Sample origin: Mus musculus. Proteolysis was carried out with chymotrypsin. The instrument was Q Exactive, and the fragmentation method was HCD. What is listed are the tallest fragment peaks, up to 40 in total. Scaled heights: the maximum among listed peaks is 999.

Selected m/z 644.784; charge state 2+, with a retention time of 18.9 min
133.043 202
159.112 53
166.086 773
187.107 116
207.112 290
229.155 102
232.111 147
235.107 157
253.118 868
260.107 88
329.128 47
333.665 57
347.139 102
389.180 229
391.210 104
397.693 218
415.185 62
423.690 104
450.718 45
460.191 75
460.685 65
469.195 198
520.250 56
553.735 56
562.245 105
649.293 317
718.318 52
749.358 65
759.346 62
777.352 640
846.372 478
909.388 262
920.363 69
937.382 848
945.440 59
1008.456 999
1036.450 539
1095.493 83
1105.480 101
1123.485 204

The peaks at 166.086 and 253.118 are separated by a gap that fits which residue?
Between the peaks lies a gap of 87.032, matching serine (S), for which the residue mass is 87.032.

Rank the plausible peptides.
SFREEQC[Carbamidomethyl]VSF
Estimated confidence: 0.99

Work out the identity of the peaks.
1008.456 → a8+
253.118 → y2+
937.382 → b7+
166.086 → y1+
777.352 → b6+
1036.450 → b8+
649.293 → b5+
207.112 → a2+
909.388 → a7+
389.180 → b6++
1123.485 → b9+
133.043 → imm. C(cam)
469.195 → b7++
235.107 → b2+
232.111 → int. C[Carbamidomethyl]V-CO
187.107 → int. VS
562.245 → b9++
391.210 → b3+
347.139 → int. C[Carbamidomethyl]VS
1105.480 → b9-H2O+
260.107 → int. C[Carbamidomethyl]V
1095.493 → a9+
460.191 → b7-H2O++
920.363 → b7-NH3+
749.358 → a6+
460.685 → b7-NH3++
759.346 → b6-H2O+
520.250 → b4+
553.735 → b9-NH3++
159.112 → int. VS-CO
329.128 → int. C[Carbamidomethyl]VS-H2O